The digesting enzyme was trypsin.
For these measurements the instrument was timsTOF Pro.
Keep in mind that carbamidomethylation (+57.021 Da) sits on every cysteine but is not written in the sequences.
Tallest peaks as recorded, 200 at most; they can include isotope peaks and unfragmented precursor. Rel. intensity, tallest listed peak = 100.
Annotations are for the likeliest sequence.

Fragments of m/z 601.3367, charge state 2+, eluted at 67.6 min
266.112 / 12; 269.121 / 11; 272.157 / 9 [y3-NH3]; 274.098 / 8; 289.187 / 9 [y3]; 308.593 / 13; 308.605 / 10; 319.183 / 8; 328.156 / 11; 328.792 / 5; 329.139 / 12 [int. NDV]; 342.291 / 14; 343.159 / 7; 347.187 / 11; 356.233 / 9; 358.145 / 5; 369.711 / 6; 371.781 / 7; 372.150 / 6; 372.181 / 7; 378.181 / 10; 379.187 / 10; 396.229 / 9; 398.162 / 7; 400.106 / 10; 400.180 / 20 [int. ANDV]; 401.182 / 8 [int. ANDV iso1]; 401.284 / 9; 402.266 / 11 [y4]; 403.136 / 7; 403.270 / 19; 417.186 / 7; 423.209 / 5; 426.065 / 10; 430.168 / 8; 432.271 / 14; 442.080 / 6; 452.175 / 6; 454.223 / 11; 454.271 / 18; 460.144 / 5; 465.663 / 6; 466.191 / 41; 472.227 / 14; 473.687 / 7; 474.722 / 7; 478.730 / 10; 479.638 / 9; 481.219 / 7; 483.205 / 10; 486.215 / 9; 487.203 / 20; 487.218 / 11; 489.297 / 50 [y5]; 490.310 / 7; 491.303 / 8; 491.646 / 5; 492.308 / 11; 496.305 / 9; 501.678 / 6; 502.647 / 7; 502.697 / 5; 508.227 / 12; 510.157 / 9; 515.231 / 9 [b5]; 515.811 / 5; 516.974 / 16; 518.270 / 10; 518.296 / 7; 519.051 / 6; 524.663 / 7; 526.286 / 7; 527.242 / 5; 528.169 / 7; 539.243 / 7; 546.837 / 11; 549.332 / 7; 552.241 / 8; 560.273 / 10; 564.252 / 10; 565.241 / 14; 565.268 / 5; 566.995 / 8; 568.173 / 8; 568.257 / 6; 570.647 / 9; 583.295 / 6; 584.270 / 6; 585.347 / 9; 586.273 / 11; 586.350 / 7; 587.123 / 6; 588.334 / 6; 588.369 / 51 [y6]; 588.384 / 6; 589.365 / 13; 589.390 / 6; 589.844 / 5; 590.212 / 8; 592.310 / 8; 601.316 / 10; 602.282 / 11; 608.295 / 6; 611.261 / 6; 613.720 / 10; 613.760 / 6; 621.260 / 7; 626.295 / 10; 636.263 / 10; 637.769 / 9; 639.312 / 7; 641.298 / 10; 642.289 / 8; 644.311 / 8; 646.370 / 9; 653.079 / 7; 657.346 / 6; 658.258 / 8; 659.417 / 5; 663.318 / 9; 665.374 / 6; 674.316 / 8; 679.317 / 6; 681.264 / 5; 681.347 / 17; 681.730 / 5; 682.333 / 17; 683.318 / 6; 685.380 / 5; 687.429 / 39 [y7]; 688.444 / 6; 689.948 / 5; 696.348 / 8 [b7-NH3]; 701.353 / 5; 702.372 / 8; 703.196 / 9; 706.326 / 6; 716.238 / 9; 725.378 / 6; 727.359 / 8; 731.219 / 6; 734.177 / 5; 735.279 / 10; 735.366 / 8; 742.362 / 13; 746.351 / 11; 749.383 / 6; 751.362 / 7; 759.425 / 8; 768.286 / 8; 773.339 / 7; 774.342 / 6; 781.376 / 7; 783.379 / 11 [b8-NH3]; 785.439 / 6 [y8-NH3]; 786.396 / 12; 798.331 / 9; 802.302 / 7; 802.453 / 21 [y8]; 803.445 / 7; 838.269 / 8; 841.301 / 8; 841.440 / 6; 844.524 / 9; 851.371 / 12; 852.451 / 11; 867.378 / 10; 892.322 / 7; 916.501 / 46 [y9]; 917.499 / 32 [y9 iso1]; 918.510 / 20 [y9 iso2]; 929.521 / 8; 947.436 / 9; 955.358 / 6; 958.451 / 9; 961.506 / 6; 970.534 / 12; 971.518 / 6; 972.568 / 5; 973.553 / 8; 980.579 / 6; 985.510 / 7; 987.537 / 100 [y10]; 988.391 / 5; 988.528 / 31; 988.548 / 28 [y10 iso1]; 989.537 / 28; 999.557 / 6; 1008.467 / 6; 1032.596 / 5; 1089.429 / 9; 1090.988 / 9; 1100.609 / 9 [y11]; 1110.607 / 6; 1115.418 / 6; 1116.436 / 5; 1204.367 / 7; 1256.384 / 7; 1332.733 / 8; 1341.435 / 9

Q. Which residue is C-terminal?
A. Lysine (K)

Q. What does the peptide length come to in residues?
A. Length: 12 residues.

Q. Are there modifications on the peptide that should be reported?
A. Negative.

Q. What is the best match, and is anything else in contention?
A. TIANDVVSLAAK [99%]

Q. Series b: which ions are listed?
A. b5.

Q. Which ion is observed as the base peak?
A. The peak at m/z 987.537 is y10: the last 10 residues (ANDVVSLAAK), charge 1+.

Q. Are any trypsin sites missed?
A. No missed cleavages.

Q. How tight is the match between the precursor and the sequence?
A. Calculated m/z 601.3430 implies an error of -10.4 ppm.